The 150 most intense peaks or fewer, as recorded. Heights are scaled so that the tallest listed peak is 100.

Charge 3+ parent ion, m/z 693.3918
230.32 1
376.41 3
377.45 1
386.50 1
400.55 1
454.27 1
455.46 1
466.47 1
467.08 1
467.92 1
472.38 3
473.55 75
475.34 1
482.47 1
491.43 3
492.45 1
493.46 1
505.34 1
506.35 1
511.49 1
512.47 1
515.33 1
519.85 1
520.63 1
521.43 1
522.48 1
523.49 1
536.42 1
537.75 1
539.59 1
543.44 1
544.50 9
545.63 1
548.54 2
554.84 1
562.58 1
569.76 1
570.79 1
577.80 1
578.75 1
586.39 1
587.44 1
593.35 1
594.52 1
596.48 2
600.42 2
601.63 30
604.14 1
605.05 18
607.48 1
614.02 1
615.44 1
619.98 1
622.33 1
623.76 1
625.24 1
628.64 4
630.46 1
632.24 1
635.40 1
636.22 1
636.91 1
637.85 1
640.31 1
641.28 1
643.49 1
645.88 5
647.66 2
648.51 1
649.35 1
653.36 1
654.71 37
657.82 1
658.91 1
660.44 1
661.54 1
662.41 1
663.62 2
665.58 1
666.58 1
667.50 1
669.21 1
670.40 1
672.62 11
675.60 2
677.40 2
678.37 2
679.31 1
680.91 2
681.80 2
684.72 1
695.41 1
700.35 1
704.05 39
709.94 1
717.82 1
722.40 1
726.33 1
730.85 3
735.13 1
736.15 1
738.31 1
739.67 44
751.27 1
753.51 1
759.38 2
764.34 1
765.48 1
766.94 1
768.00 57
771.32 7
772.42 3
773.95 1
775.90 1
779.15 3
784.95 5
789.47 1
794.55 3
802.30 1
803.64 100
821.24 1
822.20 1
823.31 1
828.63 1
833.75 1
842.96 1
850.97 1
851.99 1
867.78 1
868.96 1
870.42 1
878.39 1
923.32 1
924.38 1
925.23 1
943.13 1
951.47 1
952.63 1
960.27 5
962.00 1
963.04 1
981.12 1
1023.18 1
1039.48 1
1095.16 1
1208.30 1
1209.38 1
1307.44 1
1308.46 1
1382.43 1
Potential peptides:
  [TMT6plex]-EM[Oxidation]SSSTLNLVVAGAPK[TMT6plex] | 0.99
PTMs: a TMT 6/10/11-plex tag on the N-terminus, oxidation on M2 and a TMT 6/10/11-plex tag on K16
Molecular formula: C84[13C]8H158N20[15N]2O29S
Theoretical neutral mass: 2077.1495 Da
Error: +2.0 ppm
Cleavages seen: 9 of 15
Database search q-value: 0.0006
Taxon: Homo sapiens
Measured neutral mass: 2077.154 Da
Annotation: b14(2+) 803.64, y2 473.55, b13(2+) 768.00, b12(2+) 739.67, b11(2+) 704.05, b10(2+) 654.71, y4 601.63, b9(2+) 605.05, y5 672.62, y3 544.50, b14-18(2+) 794.55, b7(2+) 491.43, y1 376.41, b8(2+) 548.54, y3 13C 545.63, y1 13C 377.45

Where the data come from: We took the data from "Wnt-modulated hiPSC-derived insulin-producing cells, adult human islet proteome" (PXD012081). Sample: Homo sapiens. Conditions of this sample: run type: fraction series; material: hiPSC-derived pancreatic endocrine cells and adult pancreatic islets (mixed in TMT pool); extract: basic pH reversed-phase peptide fraction. Digestion: trypsin. MS instrument: Orbitrap Fusion | fragmentation: CID. The fragment scans are low resolution (about ±0.5 m/z).